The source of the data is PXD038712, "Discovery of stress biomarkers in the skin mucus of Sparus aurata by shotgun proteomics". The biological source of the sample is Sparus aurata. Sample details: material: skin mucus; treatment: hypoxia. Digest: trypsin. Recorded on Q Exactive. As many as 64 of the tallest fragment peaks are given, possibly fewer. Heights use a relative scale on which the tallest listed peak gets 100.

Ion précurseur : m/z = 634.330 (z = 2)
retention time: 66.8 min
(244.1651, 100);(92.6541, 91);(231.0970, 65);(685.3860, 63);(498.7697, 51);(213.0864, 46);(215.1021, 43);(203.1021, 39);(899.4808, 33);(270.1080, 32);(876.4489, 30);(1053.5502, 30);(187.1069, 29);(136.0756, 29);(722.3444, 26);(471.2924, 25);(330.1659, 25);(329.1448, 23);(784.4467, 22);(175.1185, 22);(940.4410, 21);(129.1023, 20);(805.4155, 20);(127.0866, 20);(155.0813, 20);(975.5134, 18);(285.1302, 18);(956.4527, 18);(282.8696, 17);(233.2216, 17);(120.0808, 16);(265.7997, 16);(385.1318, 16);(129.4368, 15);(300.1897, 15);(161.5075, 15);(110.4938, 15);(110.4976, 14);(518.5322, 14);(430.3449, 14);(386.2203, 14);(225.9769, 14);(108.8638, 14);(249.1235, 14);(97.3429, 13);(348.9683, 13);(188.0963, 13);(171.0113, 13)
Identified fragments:
  129.10 y1-H2O
  187.11 a2
  215.10 b2
  244.17 y2
  270.11 int(DGP)
  329.14 int(DVN)
  385.13 int(DGPD)
  471.29 y4
  498.77 y9++
  685.39 y6
  784.45 y7
  899.48 y8
  1053.55 y10
Peptide call: VDGPDVDVNLPK - 99%
Formula: C55H90N14O20
Explained intensity: 38%
Cleavages seen: 7 of 11
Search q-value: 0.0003
Observed mass: 1266.645 Da
Stretches of unproven order: V1-D2, D7-V8, N9-L10, P11-K12